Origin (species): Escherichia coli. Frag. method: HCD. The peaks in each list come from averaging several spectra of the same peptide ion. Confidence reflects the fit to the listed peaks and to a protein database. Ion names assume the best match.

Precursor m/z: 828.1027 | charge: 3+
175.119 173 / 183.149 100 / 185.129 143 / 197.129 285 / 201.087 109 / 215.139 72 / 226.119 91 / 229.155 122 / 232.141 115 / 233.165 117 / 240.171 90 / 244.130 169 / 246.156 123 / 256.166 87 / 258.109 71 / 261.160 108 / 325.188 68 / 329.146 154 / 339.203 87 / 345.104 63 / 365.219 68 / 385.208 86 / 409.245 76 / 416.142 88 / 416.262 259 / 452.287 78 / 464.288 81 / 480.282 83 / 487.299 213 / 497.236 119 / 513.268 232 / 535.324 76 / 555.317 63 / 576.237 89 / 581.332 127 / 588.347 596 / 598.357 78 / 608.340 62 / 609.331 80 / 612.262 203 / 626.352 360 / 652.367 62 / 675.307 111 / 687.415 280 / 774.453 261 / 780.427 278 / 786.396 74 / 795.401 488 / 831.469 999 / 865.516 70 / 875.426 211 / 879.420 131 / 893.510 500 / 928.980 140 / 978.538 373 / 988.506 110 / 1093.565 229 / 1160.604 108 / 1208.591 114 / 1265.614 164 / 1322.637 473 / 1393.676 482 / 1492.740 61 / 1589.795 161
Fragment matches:
y1 175.119
y2 246.156
y4 416.262
y5 487.299
y6 588.347
y7 687.415
y8 774.453
y9 831.469
y10 978.538
y11 1093.565
y12 1208.591
y13 1265.614
y14 1322.637
y15 1393.676
y16 1492.740
y17 1589.795
y17(2+) 795.401
y20(2+) 928.980
b2 185.129
b3 256.166
b4 385.208
b5 513.268
b6 626.352
b8 780.427
b9 893.510
y17-H2O(2+) 786.396
b6-H2O 608.340
b6-NH3 609.331
a6 598.357
a9 865.516
internal PV 197.129
internal AE 201.087
internal GSV-H2O 226.119
internal GSV 244.130
internal EQ 258.109
internal PVAG 325.188
internal AEQ 329.146
internal QLP 339.203
internal GGDD 345.104
internal PGIP 365.219
internal PGIPV 464.288
internal PVAGGD 497.236
internal PGIPVA 535.324
Best candidate: ALAEQLPGIPVAGGDDFGSVTAGLAR (99%)
Chemical formula: C109H176N30O36 | Calculated monoisotopic mass: 2481.2864 Da | Share of listed intensity explained: 80% | Bond coverage: 22 of 25